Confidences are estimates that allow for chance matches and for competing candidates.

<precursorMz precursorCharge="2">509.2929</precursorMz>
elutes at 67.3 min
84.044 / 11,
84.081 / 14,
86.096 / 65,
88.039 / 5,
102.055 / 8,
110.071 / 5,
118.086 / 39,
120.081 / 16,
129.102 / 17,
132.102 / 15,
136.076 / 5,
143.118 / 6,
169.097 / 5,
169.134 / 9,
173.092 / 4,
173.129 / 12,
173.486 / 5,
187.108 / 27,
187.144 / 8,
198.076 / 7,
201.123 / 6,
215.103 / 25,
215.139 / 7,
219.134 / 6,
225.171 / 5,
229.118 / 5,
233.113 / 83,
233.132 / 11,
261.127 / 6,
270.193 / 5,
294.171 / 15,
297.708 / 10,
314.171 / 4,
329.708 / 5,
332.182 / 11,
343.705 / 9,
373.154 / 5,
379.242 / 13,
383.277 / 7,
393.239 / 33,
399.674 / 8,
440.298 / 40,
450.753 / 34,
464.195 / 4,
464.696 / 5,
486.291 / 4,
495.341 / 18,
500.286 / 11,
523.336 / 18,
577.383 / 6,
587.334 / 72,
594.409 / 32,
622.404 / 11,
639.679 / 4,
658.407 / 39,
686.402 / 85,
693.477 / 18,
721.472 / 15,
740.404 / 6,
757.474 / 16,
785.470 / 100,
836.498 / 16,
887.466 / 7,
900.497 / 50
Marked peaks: 118.086 -> y(1) +V, 233.113 -> y(2) +D, 332.182 -> y(3) +V, 270.193 -> b(2) +RL, 383.277 -> b(3) +L, 440.298 -> b(4) +G, 587.334 -> b(5) +M[Oxidation], 294.171 -> b(5)^2, 686.402 -> b(6) +V, 343.705 -> b(6)^2, 785.470 -> b(7) +V, 393.239 -> b(7)^2, 900.497 -> b(8) +D, 450.753 -> b(8)^2, 215.103 -> y(2)-H2O, 314.171 -> y(3)-H2O, 523.336 -> b(5)-CH4SO, 622.404 -> b(6)-CH4SO, 721.472 -> b(7)-CH4SO, 836.498 -> b(8)-CH4SO, 658.407 -> a(6), 757.474 -> a(7), 500.286 -> precursor-H2O^2, 86.096 -> Imm-L/I, 88.039 -> Imm-D
First choice: RLLGM[Oxidation]VVDV - 99%
Modifications: oxidation on M5
Chemical formula: C44H80N12O13S
Theoretical neutral mass: 1016.5689 Da
Share of listed intensity explained: 69%
Bond coverage: 7 of 8
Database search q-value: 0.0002
Precursor neutral mass: 1016.571 Da
Residues the ladder does not order: R1-L2

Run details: Sample from Homo sapiens. Conditions of this sample: run type: fraction series; strain: SK-N-MC expressing HLA-A*02:01; material: cells; health: Ewing sarcoma; treatment: interferon gamma; dose: 100 IU/mL; time: 24 h; extract: HLA class I peptides (bb7.2 immunoprecipitation); fraction: 9. Peptides analyzed as is, no protease digest. The mass spectrometer used was Orbitrap Fusion, with HCD as the fragmentation method.